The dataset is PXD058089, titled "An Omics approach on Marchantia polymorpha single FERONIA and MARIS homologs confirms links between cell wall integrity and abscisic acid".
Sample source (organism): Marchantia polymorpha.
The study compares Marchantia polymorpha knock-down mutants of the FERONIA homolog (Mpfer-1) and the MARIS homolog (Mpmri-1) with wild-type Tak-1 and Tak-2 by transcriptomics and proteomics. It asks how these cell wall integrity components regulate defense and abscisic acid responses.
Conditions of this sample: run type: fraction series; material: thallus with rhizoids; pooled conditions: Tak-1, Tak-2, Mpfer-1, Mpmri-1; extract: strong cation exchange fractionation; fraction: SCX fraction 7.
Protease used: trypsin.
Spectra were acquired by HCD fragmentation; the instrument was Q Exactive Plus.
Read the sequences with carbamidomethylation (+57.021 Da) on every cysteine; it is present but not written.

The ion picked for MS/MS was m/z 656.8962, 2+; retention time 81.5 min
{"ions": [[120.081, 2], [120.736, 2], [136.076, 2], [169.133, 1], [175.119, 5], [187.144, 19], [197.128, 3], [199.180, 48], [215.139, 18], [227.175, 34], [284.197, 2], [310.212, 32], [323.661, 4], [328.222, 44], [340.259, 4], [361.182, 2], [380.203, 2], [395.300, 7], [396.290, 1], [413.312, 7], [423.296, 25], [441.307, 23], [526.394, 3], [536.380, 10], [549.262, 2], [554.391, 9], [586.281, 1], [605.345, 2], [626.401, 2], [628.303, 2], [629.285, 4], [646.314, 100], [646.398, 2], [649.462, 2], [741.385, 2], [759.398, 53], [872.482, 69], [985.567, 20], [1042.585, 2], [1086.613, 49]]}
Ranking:
1) LITIIIPSTGER - secure
PTMs: none | Formula: C59H105N15O18 | Calculated monoisotopic mass: 1311.7762 Da | Precursor mass error: +1.3 ppm | Intensity explained: 96% | Bond coverage: 8 of 11 | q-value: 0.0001 | Protein: Tryptophan synthase beta chain-like PALP domain-containing protein (AXG93_2543s1100, A0A176VML6) | Taxon: Marchantia polymorpha | Stretches of unproven order: S8-T9, G10-E11
Fragment annotation:
y1: 175.119
internal-IT-CO: 187.144
internal-IT-H2O: 197.128
a2: 199.180
internal-IT: 215.139
b2: 227.175
b3-H2O: 310.212
y6(2+): 323.661
b3: 328.222
internal-III: 340.259
y3: 361.182
y7(2+): 380.203
a4: 413.312
b4-H2O: 423.296
b4: 441.307
a5: 526.394
b5-H2O: 536.380
y5: 549.262
b5: 554.391
y6-H2O: 628.303
y6-NH3: 629.285
y6: 646.314
b6-H2O: 649.462
y7-H2O: 741.385
y7: 759.398
y8: 872.482
y9: 985.567
y10: 1086.613